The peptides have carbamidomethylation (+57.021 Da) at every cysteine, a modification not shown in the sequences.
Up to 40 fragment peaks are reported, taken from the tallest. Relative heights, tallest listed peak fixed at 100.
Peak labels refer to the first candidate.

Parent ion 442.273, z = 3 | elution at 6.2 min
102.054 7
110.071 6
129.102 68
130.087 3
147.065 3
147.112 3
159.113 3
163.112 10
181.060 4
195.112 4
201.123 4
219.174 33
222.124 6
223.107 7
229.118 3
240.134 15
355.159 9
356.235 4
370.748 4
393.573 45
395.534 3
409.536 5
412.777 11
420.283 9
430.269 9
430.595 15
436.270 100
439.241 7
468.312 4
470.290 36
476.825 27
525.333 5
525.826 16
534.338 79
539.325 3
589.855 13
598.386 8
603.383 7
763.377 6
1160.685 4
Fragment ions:
y1 +K 147.112
y6++ 370.748
y7++ +V 420.283
y8++ +L 476.825
y9++ +D 534.338
y10++ +K 598.386
b10++ 589.855
y1-H2O 129.102
y1-NH3 130.087
y2-NH3 201.123
y8-NH3++ 468.312
y9-H2O++ 525.333
y9-NH3++ 525.826
b2-H2O 240.134
b3-H2O 355.159
b10-H2O 1160.685
a1 102.054
precursor-H2O+++ 436.270
int. DL 229.118
Candidates:
  EKDLVLRRPAK (firm, 99%)
Modified residues: none; Formula: C58H105N19O16; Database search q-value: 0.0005; Protein: Uncharacterized protein (SMACR_01839, A0A8S9A0M4); Precursor neutral mass: 1323.797 Da; Residues whose order the peaks leave open: L6-A10

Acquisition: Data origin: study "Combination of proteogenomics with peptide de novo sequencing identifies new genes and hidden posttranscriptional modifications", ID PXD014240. The sample comes from Sordaria macrospora. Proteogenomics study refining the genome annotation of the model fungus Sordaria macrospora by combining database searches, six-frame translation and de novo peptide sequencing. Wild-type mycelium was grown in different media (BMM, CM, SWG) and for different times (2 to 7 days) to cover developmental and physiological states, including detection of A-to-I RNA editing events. Recorded for this sample: strain: R19027 (wild type); genotype: wild type; genome: PRJNA391581; material: mycelium; time: 7 days; medium: BMM liquid medium; method: trypsin digestion, pH 8. Proteins were subjected to digestion with trypsin.